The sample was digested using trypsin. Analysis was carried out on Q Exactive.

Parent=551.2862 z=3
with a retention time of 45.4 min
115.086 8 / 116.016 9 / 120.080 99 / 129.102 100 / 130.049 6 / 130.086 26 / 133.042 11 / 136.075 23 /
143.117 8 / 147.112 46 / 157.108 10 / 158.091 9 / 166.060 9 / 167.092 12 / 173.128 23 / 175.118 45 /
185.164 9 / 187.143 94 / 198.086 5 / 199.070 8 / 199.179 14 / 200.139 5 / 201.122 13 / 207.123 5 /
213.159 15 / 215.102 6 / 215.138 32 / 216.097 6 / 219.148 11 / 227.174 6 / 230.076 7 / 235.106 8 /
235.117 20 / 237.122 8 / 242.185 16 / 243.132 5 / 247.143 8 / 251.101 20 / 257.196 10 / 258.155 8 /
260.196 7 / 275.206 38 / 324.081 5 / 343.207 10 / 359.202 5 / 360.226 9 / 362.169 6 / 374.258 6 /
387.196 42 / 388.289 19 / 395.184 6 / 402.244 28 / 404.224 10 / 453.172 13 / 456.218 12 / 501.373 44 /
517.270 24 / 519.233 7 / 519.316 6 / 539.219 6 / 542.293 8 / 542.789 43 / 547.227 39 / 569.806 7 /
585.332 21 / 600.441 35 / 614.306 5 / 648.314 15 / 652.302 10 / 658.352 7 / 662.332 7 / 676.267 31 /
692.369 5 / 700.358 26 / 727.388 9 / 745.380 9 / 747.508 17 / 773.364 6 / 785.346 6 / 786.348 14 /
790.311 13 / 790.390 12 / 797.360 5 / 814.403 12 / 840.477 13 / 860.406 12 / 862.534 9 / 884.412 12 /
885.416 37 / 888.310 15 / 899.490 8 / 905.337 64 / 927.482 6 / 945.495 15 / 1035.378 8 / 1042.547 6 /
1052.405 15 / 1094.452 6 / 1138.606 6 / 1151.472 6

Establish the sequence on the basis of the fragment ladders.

Taking the precursor at m/z 551.2862 with its charge of 3+, we get a neutral mass of 1650.837 Da.

y ions: C-terminus first, starting mass water plus a proton (19.018):
y1 147.112: +128.094 = K
y2 275.206: +128.094 = K
y3 388.289: +113.083 = L/I
y4 501.373: +113.084 = L/I
y5 600.441: +99.068 = V
y6 747.508: +147.067 = F
y7 862.534: +115.026 = D
From the last y ion to the whole peptide (MH+): 789.31 = a gap (residues unknown)

b series (read from the N-terminus; start 1.007, a proton):
b2 258.155: +257.148 = a gap that could be E + K, or R + T
b3 387.196: +129.041 = E
b4 547.227: +160.031 = C(+57.02)
b5 676.267: +129.040 = E
b6 790.311: +114.044 = N
b7 905.337: +115.026 = D
b8 1052.405: +147.068 = F
b9 1151.472: +99.067 = V

That gives {257.148}EC[+57.0215]ENDFVLLKK; these steps do not settle the rest. L stands for leucine or isoleucine, which have the same mass.

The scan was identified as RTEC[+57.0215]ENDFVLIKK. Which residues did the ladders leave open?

RT weighs 257.149, for the gap of 257.148.
Total: 1650.840 Da calculated, 1650.837 Da from the precursor.

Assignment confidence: 99%
Assigned peaks:
mz,ion
147.112,y1
275.206,y2
388.289,y3
501.373,y4
600.441,y5
747.508,y6
374.258,y6++
862.534,y7
258.155,b2
387.196,b3
547.227,b4
676.267,b5
790.311,b6
905.337,b7
453.172,b7++
1052.405,b8
1151.472,b9
129.102,y1-H2O
130.086,y1-NH3
257.196,y2-H2O
888.310,b7-NH3
1035.378,b8-NH3
359.202,a3
519.233,a4
360.226,int(FVL)
362.169,int(DFV)
120.080,immonium F
133.042,immonium C(cam)
Looks chimeric with: RSLLDDNLR (2+), giving y1 175.118, y3 402.244, y4 517.270, b5 585.332, b6 700.358, y6 745.380, b7 814.403, b8 927.482, y8 945.495